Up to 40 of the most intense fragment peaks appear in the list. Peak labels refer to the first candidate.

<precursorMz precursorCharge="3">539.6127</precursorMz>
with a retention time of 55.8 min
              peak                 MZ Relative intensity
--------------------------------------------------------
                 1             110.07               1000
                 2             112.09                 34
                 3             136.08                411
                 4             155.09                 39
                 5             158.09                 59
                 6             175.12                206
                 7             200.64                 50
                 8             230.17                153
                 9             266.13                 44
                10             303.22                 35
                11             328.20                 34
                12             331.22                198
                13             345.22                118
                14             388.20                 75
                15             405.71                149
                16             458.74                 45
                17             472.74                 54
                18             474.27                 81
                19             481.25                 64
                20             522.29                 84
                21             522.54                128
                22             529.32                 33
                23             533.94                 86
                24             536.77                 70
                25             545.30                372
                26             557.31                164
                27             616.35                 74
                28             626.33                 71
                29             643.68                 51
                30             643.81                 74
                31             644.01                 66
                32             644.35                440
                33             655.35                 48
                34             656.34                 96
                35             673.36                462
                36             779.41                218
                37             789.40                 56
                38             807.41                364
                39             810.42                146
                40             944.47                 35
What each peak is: y(1) at 175.12, y(3) at 345.22, y(4) at 474.27, y(5) at 545.30, y(6) at 673.36, y(7) at 810.42, y(7)^2 at 405.71, y(11)^2 at 643.81, b(1) at 331.22, b(3) at 557.31, b(4) at 644.35, b(5) at 807.41, b(6) at 944.47, b(6)^2 at 472.74, b(7)^2 at 536.77, y(1)-NH3 at 158.09, y(3)-NH3 at 328.20, y(6)-H2O at 655.35, y(6)-NH3 at 656.34, b(4)-H2O at 626.33, b(5)-H2O at 789.40, a(1) at 303.22, a(3) at 529.32, a(4) at 616.35, a(5) at 779.41, parent-NH3^3 at 533.94, internal-HQ at 266.13, immonium H at 110.07, immonium R-NH3 at 112.09, immonium Y at 136.08, cleaved tag at 230.17
Peptide: (tmt)-TPESYHQAEGLR [confident]
Modifications: a TMT 6/10/11-plex tag on the N-terminus
Monoisotopic mass: 1615.8157 Da
Precursor mass error: +0.3 ppm
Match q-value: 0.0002
Order not shown by the fragments: P2-E3, G10-L11

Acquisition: Source organism: Synechococcus elongatus PCC 7942 = FACHB-805. Recorded for this sample: strain: PCC 7942; time: dawn; extract: soluble supernatant fraction. The protease here was trypsin. Measured on Orbitrap Fusion Lumos (HCD).